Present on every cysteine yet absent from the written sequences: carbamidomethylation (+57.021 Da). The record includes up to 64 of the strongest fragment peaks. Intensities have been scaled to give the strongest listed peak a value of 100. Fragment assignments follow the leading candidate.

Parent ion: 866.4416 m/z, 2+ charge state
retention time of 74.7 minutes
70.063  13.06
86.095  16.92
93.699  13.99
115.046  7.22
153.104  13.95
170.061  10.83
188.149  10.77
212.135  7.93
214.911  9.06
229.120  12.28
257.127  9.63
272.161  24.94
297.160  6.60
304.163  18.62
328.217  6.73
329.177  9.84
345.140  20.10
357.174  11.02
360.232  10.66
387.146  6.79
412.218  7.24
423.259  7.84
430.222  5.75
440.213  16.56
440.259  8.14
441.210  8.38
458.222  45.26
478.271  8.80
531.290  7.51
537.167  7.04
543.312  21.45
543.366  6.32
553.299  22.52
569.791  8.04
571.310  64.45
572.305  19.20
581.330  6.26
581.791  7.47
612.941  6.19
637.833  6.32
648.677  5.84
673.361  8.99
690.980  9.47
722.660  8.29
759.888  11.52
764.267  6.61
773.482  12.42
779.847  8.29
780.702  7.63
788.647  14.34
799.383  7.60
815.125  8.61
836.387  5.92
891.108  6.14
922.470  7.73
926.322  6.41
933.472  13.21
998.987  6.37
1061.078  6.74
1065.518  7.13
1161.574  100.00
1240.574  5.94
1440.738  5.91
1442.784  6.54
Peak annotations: 304.163: y2 +ER; 531.290: y4 +NL; 673.361: y6 +AA; 933.472: y8 +PY; 1161.574: y10 +PM; 637.833: y11(2+) +I; 272.161: b3 +ITG; 458.222: b5 +AD; 571.310: b6 +I; 440.213: b5-H2O; 553.299: b6-H2O; 543.312: a6; 229.120: internal DI; 345.140: internal TGAD; 357.174: internal NLE; 70.063: imm P; 86.095: imm L/I
Assignment: ITGADIPMPYAANLER
ID confidence: 90%
Modifications: none
Chemical formula: C76H122N20O24S
Calculated mass: 1730.8662 Da
Mass error: +1.4 ppm
Cleavages seen: 7 of 15
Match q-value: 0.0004
From protein: Pyruvate dehydrogenase E1 component subunit beta (L484_017497, W9QLJ3)
Observed mass: 1730.869 Da
Residues the ladder does not order: I1-G3, A4-D5, P7-M8, P9-Y10, N13-L14, E15-R16

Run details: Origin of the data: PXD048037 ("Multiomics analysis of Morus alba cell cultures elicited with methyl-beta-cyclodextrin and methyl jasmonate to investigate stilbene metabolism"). The material is from Morus alba. Sample details: material: suspension culture cells; extract: total protein, phenol extraction, tryptic digest. Protease: trypsin. Note that the data were acquired on 6550 iFunnel Q-TOF LC/MS with CID fragmentation.